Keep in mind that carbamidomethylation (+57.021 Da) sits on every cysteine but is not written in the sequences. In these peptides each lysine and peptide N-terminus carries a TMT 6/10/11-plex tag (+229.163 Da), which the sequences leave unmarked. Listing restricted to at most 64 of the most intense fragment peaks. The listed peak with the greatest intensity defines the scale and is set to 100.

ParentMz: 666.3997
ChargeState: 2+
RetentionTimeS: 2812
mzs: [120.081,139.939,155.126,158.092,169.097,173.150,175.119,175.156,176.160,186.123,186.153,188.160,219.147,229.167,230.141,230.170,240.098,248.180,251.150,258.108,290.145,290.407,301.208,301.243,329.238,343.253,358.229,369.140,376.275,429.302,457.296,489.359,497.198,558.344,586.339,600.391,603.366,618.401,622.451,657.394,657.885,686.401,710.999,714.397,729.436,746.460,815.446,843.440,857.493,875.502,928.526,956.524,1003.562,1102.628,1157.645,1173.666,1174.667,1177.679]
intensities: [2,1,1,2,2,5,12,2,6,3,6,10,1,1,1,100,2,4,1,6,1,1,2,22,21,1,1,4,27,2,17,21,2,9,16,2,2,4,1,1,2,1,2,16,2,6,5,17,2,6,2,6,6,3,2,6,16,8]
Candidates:
1) VQEQELK (almost certain)
Formula: C53[13C]8H104N12[15N]2O18
Calculated monoisotopic mass: 1330.7862 Da
Error: -1.0 ppm
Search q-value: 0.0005
Species: Mus musculus
Neutral mass: 1330.785 Da
Order not fixed by the main ion series: none
Peak annotations: cleaved tag (230.170); int(QE-H2O) (240.098); int(QE) (258.108); a1 (301.243); b1 (329.238); y1 (376.275); a2 (429.302); b2 (457.296); y2 (489.359); a3 (558.344); b3 (586.339); y3-H2O (600.391); y3 (618.401); p-H2O++ (657.394); p-NH3++ (657.885); a4 (686.401); b4 (714.397); y4-NH3 (729.436); y4 (746.460); a5 (815.446); b5 (843.440); y5-H2O (857.493); y5 (875.502); a6 (928.526); b6 (956.524); y6 (1003.562)

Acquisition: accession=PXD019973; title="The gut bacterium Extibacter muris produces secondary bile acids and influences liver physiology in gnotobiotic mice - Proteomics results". Species of origin: Mus musculus. Mice were colonized from birth with the minimal microbiota Oligo-MM with or without Extibacter muris and fed a low-fat or high-fat diet for eight weeks. Liver proteomes were measured by TMT-labelled untargeted proteomics to assess the effect of E. muris colonization. Sample details: material: liver. Proteins were proteolysed with trypsin. The measurements were made on Q Exactive HF.